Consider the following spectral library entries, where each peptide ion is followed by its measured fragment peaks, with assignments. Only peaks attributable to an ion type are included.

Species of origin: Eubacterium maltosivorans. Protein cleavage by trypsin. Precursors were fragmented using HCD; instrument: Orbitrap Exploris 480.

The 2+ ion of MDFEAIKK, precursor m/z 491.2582
104.053	100	imm M
120.081	53	imm F
129.102	76	y1-18
219.080	41	a2
247.074	55	b2
275.206	37	y2
368.224	34	y6(2+)
459.324	39	y4
588.365	37	y5
735.438	87	y6
850.471	62	y7
Est. probability: 99%

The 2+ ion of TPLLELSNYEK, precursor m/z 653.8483
102.055	6	imm E
129.102	14	y1-18
130.087	9	y1-17
136.076	10	imm Y
147.113	17	y1
171.113	45	a2
183.149	26	internal PL-28
199.107	37	b2
199.180	14	internal LL-28
211.143	28	internal PL
227.175	7	internal LL
258.145	7	y2-18
276.155	8	y2
294.180	9	b3-18
312.191	51	b3
324.229	9	internal PLL
356.220	8	internal LLE
397.277	7	a4
407.267	5	b4-18
425.275	16	b4
439.219	12	y3
453.272	8	internal PLLE
536.229	6	y4-17
553.259	14	y4
554.316	12	b5
603.322	47	y10(2+)
640.289	40	y5
644.840	6	p-18(2+)
667.400	8	b6
753.375	47	y6
864.414	14	y7-18
865.387	7	y7-17
868.477	5	b8
882.420	87	y7
995.503	100	y8
1108.589	56	y9
1205.646	6	y10
Est. probability: 99%

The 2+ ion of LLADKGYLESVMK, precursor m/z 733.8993
129.102	63	y1-18
147.113	36	y1
199.180	58	a2
227.175	69	b2
278.154	48	y2
620.812	52	y11(2+)
677.349	53	y12(2+)
926.464	100	y8
1169.598	26	y10
1189.651	26	b11
1240.641	52	y11
Est. probability: 99%

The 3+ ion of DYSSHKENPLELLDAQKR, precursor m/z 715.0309
136.076	16	imm Y
251.103	61	a2
279.096	20	b2
502.309	44	y4
521.218	16	b9-17(2+)
529.731	32	b9(2+)
586.268	44	b10(2+)
591.840	16	y10(2+)
617.336	92	y5
622.330	16	y16(3+)
650.797	42	b11(2+)
651.294	50	b11(2+)+i
707.333	39	b12(2+)
709.029	19	p-18(3+)
730.413	76	y6
777.440	16	y13(2+)
843.499	85	y7
889.483	26	y15(2+)
932.992	20	y16(2+)
933.499	29	y16(2+)+i
961.399	29	b8
972.552	100	y8
Est. probability: 99%